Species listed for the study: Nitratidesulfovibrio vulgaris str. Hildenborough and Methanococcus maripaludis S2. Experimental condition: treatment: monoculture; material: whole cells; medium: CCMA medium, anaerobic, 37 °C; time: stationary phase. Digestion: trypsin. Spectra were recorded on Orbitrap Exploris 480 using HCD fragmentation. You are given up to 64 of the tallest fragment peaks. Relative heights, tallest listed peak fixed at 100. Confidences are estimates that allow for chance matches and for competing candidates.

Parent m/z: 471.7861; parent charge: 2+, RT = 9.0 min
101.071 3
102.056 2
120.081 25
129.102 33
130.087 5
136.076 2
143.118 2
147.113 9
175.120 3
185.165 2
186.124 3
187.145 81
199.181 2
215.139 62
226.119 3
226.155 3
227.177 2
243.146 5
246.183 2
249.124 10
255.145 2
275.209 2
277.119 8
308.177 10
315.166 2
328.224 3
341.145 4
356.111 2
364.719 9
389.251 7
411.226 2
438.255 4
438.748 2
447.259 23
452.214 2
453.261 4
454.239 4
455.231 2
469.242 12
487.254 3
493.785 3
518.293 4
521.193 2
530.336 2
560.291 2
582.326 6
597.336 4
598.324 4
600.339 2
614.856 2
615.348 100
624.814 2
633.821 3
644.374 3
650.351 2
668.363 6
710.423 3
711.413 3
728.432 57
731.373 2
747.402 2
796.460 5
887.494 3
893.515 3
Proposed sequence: TIIPENKK
Estimated confidence: 0.99
Also possible: none
Chemical formula: C42H75N11O13 | Explained intensity: 73% | Bonds covered: 6 of 7 | Protein: Precorrin-2 C-20 methyltransferase (cbiL, Q6M0F2) | Protein positions: 51-58 | Protein's organism: Methanococcus maripaludis
Identified fragments: 102.056 -> E immonium | 129.102 -> y1-H2O | 130.087 -> y1-NH3 | 147.113 -> y1 | 187.145 -> a2 | 199.181 -> internal-II-CO | 215.139 -> b2 | 227.177 -> internal-II | 243.146 -> internal-NK | 275.209 -> y2 | 308.177 -> y5²⁺ | 328.224 -> b3 | 341.145 -> internal-PEN | 364.719 -> y6²⁺ | 389.251 -> y3 | 469.242 -> internal-PENK | 518.293 -> y4 | 597.336 -> y5-H2O | 598.324 -> y5-NH3 | 615.348 -> y5 | 650.351 -> b6-H2O | 668.363 -> b6 | 710.423 -> y6-H2O | 728.432 -> y6 | 796.460 -> b7